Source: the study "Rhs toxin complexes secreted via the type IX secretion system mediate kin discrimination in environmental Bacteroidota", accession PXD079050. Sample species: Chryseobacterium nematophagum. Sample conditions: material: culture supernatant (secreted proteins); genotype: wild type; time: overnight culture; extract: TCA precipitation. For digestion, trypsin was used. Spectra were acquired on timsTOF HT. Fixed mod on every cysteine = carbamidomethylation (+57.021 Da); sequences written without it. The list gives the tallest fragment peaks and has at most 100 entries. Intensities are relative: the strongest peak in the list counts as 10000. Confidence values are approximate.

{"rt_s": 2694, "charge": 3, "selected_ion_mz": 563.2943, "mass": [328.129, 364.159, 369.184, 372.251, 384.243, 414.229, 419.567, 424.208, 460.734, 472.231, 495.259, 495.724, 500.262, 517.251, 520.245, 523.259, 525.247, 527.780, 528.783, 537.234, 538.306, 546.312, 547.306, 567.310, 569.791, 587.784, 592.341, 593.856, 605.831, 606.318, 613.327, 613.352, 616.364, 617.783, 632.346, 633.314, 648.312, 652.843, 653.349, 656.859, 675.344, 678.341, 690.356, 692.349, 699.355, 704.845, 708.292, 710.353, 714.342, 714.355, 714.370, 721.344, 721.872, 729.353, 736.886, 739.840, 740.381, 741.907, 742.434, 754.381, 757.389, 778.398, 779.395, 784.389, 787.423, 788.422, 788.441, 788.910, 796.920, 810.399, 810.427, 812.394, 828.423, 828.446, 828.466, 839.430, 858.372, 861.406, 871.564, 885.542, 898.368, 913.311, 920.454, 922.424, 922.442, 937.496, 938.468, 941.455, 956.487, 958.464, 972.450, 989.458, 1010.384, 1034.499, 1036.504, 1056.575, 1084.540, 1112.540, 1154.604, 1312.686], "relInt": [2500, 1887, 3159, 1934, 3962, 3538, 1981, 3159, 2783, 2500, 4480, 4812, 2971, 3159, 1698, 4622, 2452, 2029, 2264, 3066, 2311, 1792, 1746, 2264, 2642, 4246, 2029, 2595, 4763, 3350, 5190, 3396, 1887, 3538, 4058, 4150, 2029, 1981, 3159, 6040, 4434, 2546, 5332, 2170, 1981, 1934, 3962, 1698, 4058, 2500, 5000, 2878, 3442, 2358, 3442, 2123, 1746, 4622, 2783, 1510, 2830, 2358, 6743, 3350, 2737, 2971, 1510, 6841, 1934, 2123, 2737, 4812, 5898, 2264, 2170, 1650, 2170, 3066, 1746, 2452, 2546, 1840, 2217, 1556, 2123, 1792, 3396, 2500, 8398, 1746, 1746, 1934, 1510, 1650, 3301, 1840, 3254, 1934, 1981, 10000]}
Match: LDFTGVVQNTITN[+0.9840]HK, tentative, 60%
Matched peaks: 606.318 = y11 2+, 613.327 = y5, 633.314 = b6, 656.859 = y12 2+, 714.370 = y6, 721.872 = y13-NH3 2+, 779.395 = y14-NH3 2+, 810.399 = y7-H2O, 828.423 = y7, 938.468 = y8-H2O, 956.487 = y8, 1154.604 = y10, 1312.686 = y12